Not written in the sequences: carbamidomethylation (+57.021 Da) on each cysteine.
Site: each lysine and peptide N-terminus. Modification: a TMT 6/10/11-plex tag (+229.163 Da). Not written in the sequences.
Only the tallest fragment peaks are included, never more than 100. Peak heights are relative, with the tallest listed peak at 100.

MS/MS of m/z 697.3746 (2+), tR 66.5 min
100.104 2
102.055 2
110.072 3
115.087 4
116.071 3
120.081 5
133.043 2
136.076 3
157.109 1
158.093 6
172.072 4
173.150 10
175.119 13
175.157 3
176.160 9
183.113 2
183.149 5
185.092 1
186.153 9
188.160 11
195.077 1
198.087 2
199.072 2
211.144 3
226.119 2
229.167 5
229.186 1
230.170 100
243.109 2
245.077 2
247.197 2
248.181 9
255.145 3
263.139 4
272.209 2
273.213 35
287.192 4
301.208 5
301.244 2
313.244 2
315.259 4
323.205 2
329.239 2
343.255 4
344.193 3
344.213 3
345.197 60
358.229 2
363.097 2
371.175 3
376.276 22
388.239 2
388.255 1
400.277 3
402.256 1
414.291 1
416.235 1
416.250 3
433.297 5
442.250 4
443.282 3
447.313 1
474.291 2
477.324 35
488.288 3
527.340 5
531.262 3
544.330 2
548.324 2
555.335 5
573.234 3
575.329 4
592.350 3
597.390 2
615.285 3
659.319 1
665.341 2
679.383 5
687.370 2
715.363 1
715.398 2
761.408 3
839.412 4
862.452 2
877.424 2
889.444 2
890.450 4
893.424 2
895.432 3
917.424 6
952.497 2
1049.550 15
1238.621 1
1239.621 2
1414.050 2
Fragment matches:
y1 +K 376.276
y2 +T 477.324
y3 +D 592.350
y4 +S 679.383
y5 +C 839.412
y6 +L 952.497
y7 +P 1049.550
b1 +D 345.197
b2 +P 442.250
b3 +L 555.335
b4 +C 715.363
b6 +SD 917.424
y3-NH3 575.329
a3 527.340
a4 687.370
int CSD 363.097
int PLC 371.175
int PLCSD 573.234
C(cam) immonium 133.043
whole tag 230.170
Peptide candidates:
- DPLCSDTK: very strong
Modified residues: only the fixed ones
Elemental formula: C53[13C]8H102N12[15N]2O20S
Precursor mass error: +1.6 ppm
Bonds covered: 7 of 7
Protein match: glutamate synthase (ferredoxin) (EMIHUDRAFT_225692, R1DNU5)
Species: Emiliania huxleyi
Neutral mass: 1392.735 Da

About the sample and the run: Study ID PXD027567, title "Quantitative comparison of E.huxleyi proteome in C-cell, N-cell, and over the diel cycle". The sample is from Emiliania huxleyi. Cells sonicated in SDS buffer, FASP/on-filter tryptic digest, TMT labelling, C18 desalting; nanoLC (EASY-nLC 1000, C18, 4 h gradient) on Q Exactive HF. The protease here was trypsin. Instrument and fragmentation method: Q Exactive HF, HCD.